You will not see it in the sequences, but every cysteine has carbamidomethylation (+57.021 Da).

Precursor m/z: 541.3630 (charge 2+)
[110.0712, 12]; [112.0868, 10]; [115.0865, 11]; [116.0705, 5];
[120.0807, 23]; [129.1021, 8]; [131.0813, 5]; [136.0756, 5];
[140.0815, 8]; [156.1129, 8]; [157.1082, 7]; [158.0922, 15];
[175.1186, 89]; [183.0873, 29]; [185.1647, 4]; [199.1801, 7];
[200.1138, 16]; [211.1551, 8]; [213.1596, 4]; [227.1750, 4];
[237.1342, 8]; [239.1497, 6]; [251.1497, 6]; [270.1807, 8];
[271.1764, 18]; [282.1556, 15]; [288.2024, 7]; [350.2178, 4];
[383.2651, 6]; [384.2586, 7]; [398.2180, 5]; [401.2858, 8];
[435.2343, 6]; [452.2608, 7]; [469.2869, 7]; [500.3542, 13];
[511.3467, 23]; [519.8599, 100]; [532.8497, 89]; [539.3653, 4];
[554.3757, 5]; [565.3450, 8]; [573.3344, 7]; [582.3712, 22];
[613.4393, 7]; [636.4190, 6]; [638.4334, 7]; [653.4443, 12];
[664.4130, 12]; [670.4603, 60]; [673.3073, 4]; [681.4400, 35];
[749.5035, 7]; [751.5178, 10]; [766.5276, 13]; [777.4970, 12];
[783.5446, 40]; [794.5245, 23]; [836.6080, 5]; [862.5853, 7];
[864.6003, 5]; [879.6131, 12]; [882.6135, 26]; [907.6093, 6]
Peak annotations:
175.1186  y1
532.8497  parent-NH3++
670.4603  y6
783.5446  y7
681.4400  b6
882.6135  y8
794.5245  b7
582.3712  b5
271.1764  y2-NH3
200.1138  b1
158.0922  y1-NH3
282.1556  b2-NH3
500.3542  y4
766.5276  a7
777.4970  b7-NH3
653.4443  a6
664.4130  b6-NH3
879.6131  a8
112.0868  R-NH3 immonium
401.2858  y3
270.1807  int VLG
565.3450  b5-NH3
613.4393  y5
452.2608  b4-NH3
157.1082  y1-H2O
384.2586  y3-NH3
288.2024  y2
199.1801  int LL-CO
469.2869  b4
907.6093  b8
383.2651  int VLGL
554.3757  a5
227.1750  int LL
213.1596  int VL
185.1647  int VL-CO
Putative IDs: {"(carb)-RVLGLVLLR": "99%"}
Share of listed intensity explained: 65%; Backbone bonds with an ion: 8 of 8; Order not fixed by the main ion series: none

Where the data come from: The biological material was derived from Homo sapiens. Experimental condition: clinical group: histologically normal; time: fetal; material: ovary; extract: basic reversed-phase peptide fractionation; method: basic reversed-phase fractionation, LTQ Orbitrap Velos; fraction: 07. The protease used was trypsin. The spectra were recorded with HCD fragmentation.